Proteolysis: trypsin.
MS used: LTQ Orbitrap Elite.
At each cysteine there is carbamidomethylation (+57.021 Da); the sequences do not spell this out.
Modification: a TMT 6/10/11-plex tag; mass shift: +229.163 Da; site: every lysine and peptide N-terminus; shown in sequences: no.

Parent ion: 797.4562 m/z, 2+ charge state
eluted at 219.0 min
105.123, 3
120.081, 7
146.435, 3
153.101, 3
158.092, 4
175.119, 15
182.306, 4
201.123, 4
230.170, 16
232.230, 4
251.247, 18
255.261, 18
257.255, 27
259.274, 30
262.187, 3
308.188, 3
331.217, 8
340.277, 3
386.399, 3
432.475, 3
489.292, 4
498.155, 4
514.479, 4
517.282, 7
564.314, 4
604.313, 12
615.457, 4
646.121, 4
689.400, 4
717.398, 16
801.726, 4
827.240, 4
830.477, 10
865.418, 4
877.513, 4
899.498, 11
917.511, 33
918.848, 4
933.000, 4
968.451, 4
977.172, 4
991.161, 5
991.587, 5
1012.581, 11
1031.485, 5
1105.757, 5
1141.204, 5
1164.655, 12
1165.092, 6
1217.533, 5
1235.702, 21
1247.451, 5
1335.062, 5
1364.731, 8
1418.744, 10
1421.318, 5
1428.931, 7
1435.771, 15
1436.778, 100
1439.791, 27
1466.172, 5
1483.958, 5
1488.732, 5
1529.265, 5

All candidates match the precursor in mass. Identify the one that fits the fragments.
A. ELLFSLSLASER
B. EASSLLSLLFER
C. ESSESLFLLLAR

B, namely EASSLLSLLFER. Match counts for b and y ions: 2 for A, 10 for B and 2 for C.

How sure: 99%
Explained peaks: 175.119 y1 | 564.314 y4 | 877.513 y7 | 1164.655 y10 | 1235.702 y11 | 517.282 b3 | 604.313 b4 | 717.398 b5 | 830.477 b6 | 917.511 b7 | 158.092 y1-NH3 | 899.498 b7-H2O | 1012.581 b8-H2O | 331.217 a1 | 489.292 a3 | 689.400 a5 | 120.081 imm. F | 230.170 cleaved tag